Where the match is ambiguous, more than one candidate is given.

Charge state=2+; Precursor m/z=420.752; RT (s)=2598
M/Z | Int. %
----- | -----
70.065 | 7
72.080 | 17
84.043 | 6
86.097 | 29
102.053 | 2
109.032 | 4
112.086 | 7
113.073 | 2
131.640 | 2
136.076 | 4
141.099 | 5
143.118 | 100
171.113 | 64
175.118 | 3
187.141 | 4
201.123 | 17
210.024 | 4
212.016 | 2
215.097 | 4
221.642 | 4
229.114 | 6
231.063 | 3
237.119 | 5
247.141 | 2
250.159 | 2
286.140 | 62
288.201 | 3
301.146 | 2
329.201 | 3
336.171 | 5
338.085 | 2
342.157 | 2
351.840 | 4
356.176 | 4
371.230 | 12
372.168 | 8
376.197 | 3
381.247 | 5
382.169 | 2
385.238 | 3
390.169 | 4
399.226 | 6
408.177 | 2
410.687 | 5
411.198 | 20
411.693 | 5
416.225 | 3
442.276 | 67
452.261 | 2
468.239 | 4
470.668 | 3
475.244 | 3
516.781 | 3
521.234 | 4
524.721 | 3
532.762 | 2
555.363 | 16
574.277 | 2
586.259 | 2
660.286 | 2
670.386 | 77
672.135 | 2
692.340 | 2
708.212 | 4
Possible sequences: {"AVDIPAVR": 0.85}
Modified residues: none; Chemical formula: C37H65N11O11; Backbone bonds with an ion: 5 of 7; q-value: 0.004; Organism: Haloferax mediterranei; Neutral mass: 839.489 Da
Fragment assignments: a2 (143.118); y6 (670.386); y4 (442.276); b2 (171.113); b3 (286.140); Imm-L/I (86.097); Imm-V (72.080); y5 (555.363); a4 (371.230); Imm-R-NH3 (112.086); Imm-P (70.065); b4 (399.226); int(IPAV) (381.247); y4^2+ (221.642); y7^2+ (385.238); y1 (175.118)

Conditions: The sample material stems from Haloferax mediterranei ATCC 33500. Sample details: strain: R-4 (ATCC 33500); material: membrane fraction (detergent micelles); genotype: wild type; treatment: anaerobic with 50 mM nitrate (denitrifying); time: 6 days anaerobic incubation; medium: 20% salt water with 0.5% yeast extract; extract: Triton X-100 solubilised membrane proteins; method: reversed-phase peptide LC, positive ESI QTOF, Auto MS/MS. Proteins were cut into peptides with trypsin. Method used for fragmentation: CID.